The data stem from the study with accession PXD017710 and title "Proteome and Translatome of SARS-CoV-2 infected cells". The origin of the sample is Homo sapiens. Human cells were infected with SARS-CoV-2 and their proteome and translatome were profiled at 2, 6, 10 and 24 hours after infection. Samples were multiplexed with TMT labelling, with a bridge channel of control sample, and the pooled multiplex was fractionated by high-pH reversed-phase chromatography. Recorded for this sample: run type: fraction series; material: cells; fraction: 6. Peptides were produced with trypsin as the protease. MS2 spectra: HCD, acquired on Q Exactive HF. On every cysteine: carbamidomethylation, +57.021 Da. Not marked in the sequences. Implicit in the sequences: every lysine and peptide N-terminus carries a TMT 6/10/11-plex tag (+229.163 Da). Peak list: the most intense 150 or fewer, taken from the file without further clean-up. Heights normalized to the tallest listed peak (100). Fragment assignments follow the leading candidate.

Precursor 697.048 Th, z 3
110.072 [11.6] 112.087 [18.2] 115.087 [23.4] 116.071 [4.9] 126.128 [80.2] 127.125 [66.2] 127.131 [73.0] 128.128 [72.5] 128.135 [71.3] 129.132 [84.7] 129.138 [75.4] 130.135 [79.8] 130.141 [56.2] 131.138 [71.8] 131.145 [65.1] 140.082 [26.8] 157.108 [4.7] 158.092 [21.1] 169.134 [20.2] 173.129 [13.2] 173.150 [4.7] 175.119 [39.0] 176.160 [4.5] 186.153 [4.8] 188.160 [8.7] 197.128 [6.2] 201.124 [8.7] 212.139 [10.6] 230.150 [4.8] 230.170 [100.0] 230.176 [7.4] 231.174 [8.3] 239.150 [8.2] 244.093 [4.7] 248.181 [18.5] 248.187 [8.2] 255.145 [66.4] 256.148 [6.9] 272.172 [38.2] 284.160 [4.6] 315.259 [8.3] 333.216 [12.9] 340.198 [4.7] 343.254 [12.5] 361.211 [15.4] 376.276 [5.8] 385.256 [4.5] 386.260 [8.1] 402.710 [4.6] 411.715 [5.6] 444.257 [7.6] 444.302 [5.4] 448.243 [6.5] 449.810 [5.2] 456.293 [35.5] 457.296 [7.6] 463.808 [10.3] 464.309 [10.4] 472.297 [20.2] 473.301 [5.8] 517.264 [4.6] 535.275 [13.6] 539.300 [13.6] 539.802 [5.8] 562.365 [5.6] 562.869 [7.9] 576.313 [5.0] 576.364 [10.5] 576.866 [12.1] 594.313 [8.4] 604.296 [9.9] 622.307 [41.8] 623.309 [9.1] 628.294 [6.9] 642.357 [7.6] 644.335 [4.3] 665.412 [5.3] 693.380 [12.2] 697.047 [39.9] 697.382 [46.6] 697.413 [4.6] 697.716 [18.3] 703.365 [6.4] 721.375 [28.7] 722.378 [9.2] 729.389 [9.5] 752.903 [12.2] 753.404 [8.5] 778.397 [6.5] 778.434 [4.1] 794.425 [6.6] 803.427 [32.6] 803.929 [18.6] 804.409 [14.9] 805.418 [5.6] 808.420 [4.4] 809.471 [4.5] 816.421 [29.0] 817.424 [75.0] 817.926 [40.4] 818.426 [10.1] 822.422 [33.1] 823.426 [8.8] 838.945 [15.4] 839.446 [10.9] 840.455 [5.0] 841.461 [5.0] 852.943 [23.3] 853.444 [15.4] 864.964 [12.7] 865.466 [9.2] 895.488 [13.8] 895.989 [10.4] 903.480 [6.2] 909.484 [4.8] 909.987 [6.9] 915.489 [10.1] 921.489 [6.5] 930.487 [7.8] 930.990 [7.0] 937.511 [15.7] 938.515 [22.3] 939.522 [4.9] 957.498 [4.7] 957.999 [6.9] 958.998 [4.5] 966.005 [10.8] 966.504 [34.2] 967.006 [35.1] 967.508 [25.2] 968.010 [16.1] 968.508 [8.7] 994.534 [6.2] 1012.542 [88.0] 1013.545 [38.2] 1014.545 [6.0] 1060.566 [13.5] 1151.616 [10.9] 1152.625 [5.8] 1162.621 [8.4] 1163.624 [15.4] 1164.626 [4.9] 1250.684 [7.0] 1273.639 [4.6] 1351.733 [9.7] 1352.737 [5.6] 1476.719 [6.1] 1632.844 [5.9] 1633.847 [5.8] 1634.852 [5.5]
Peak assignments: y1 175.119; y2 272.172; y3 385.256; y4 456.293; y6 642.357; y7 729.389; y8 816.421; y9 915.489; y10 1012.542; y17^2 864.964; b1 361.211; b2 448.243; b3 535.275; b4 622.307; b5 721.375; b6 822.422; b7 921.489; b8^2 539.300; b13^2 752.903; b14^2 817.424; b15^2 852.943; b16^2 909.484; y1-H2O 157.108; y1-NH3 158.092; y2-NH3 255.145; y10-H2O 994.534; y11-NH3 1151.616; y11-NH3^2 576.313; y12-NH3 1250.684; y13-NH3 1351.733; b3-H2O 517.264; b4-H2O 604.296; b5-H2O 703.365; b6-H2O 804.409; b7-H2O 903.480; b8-NH3 1060.566; b14-H2O^2 808.420; a1 333.216; a4 594.313; a5 693.380; a6 794.425; precursor^3 697.047; internal-PV-CO 169.134; internal-VT-CO 173.129; internal-PV 197.128; internal-VT 201.124; internal-PVS 284.160; imm R-NH3 112.087; cleaved tag 230.170; reporter 126.128; reporter 127.125; reporter 127.131; reporter 128.128; reporter 128.135; reporter 129.132; reporter 129.138; reporter 130.135; reporter 130.141; reporter 131.138; reporter 131.145; cleaved tag isotope 231.174; y2-NH3 isotope 256.148; y4 isotope 457.296; b8^2 isotope 539.802; b4 isotope 623.309; precursor^3 isotope 697.382; precursor^3 2nd isotope 697.716; b5 isotope 722.378; b13^2 isotope 753.404; b6-H2O isotope 805.418; b14^2 isotope 817.926; b14^2 2nd isotope 818.426; b6 isotope 823.426; b15^2 isotope 853.444; y17^2 isotope 865.466; b16^2 isotope 909.987; y10 isotope 1013.545; y10 2nd isotope 1014.545; y11-NH3 isotope 1152.625; y13-NH3 isotope 1352.737
Best candidate: MSSSVTVRPVSSGEALPR - 0.99
Formula: C85[13C]4H154N25[15N]O29S | Matched intensity: 74% | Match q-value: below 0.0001 | Source protein: Beta/gamma crystallin domain-containing protein 2 (CRYBG2, Q8N1P7) | Residues: 192-209 | Measured neutral mass: 2088.122 Da | Residues the ladder does not order: none